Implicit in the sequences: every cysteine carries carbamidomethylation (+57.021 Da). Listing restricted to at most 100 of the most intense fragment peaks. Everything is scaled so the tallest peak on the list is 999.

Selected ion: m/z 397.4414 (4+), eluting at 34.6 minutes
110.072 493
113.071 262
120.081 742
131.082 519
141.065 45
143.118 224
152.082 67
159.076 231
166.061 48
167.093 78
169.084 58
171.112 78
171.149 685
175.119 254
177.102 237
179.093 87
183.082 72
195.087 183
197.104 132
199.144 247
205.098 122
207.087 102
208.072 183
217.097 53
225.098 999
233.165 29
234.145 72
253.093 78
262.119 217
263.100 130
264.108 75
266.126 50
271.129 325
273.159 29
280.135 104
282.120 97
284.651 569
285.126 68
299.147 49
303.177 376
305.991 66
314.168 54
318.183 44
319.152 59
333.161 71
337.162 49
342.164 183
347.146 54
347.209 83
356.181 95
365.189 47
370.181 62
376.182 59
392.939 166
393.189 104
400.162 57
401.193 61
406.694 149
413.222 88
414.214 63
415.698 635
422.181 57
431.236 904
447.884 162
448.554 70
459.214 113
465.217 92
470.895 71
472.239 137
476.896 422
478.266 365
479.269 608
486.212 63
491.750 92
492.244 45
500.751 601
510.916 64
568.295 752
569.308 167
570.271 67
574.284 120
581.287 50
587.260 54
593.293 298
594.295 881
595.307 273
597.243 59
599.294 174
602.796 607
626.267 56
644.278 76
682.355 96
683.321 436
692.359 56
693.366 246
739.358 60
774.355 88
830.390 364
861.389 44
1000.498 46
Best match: GTSHGFGLFDHQQR (confident, 99%)
Formula: C69H99N23O21
Theoretical neutral mass: 1585.7386 Da
Error: -1.3 ppm
Bond coverage: 12 of 13
From protein: LLGL scribble cell polarity complex component 2 (LLGL2, Q6P1M3)
Location: 606-619
Species: Homo sapiens
Assigned peaks:
* 110.07 = imm H
* 120.08 = imm F
* 131.08 = a2+
* 141.07 = b2-H2O+
* 143.12 = int GL-CO
* 159.08 = b2+
* 167.09 = int HG-CO
* 171.11 = int GL
* 175.12 = y1+
* 177.10 = int GF-CO
* 183.08 = b4-H2O++
* 195.09 = int HG
* 197.10 = int SH-CO
* 205.10 = int GF
* 207.09 = int SH-H2O
* 225.10 = int SH
* 253.09 = int DH
* 262.12 = int GFG
* 263.10 = int FD
* 264.11 = int SHG-H2O
* 266.13 = int HQ
* 282.12 = int SHG
* 284.65 = y4++
* 285.13 = b6-H2O++
* 303.18 = y2+
* 318.18 = int FGL
* 333.16 = y5-H2O++
* 342.16 = y5++
* 370.18 = b8-H2O++
* 392.94 = parent-H2O++++
* 393.19 = parent-NH3++++
* 400.16 = int FDH
* 406.69 = y6-H2O++
* 413.22 = y3-H2O+
* 415.70 = y6++
* 422.18 = b5-H2O+
* 431.24 = y3+
* 447.88 = y11+++
* 472.24 = y7++
* 476.90 = y12+++
* 491.75 = y8-H2O++
* 500.75 = y8++
* 568.30 = y4+
* 574.28 = y9++
* 587.26 = b6+
* 602.80 = y10++
* 626.27 = b7-H2O+
* 644.28 = b7+
* 683.32 = y5+
* 739.36 = b8-H2O+
* 830.39 = y6+
* 1000.50 = y8+

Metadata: The sample is from Homo sapiens. Fragmented using HCD.